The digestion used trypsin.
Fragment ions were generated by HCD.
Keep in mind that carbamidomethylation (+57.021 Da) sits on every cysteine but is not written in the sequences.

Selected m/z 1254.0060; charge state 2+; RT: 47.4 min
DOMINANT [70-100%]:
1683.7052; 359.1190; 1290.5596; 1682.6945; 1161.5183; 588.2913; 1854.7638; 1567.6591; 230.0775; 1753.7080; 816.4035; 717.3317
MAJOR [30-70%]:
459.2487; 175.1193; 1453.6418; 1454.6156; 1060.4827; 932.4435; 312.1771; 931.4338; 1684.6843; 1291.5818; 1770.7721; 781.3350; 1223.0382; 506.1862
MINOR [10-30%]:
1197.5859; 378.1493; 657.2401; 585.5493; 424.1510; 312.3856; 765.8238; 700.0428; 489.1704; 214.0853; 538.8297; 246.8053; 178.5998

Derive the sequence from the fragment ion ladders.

The precursor's neutral mass is 2505.997 Da, given m/z 1254.0060 and charge 2+.

y series, C-terminal end first, starting from the mass of water plus a proton (19.018):
y1 175.1193: +156.1015 = R
y2 312.1771: +137.0578 = H
y3 459.2487: +147.0716 = F
y4 588.2913: +129.0426 = E
y5 717.3317: +129.0404 = E
y6 816.4035: +99.0718 = V
y7 931.4338: +115.0303 = D
y8 1060.4827: +129.0489 = E
y9 1161.5183: +101.0356 = T
y10 1290.5596: +129.0413 = E
y11 1453.6418: +163.0822 = Y
y13 1682.6945: +229.0527 = a gap, perhaps D + N
y15 1854.7638: +172.0693 = a gap, perhaps A + T
Subtract the last y ion from the whole peptide (MH+): 652.24 = a gap, left open

We read the b series from the N-terminus, starting from a proton (1.007):
b2 230.0775: +229.0702 = a gap, perhaps D + N
b3 359.1190: +129.0415 = E
b4 506.1862: +147.0672 = F

Across the two ladders, b 506.1862 to the complement of y 1854.7638: 147.06 = M(+15.99)

The steps fix (229.0702 Da)EFM[Oxidation](172.0693 Da)(229.0527 Da)YETEDVEEFHR, where a mass stands for residues that they leave open.

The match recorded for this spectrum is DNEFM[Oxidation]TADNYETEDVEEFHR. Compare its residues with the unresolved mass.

229.0702 = DN (calculated 229.070)
172.0693 = TA (calculated 172.085)
229.0527 = DN (calculated 229.070)
The peptide's calculated mass is 2505.987 Da.

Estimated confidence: 0.99
What each peak is: 175.12 -> y1+, 230.08 -> b2+, 312.18 -> y2+, 359.12 -> b3+, 424.15 -> internal EFM[Oxidation], 459.25 -> y3+, 489.17 -> b4-NH3+, 506.19 -> b4+, 588.29 -> y4+, 717.33 -> y5+, 816.40 -> y6+, 931.43 -> y7+, 932.44 -> y7+ iso1, 1060.48 -> y8+, 1161.52 -> y9+, 1290.56 -> y10+, 1453.64 -> y11+, 1567.66 -> y12+, 1682.69 -> y13+, 1683.71 -> y13+ iso1, 1753.71 -> y14+, 1854.76 -> y15+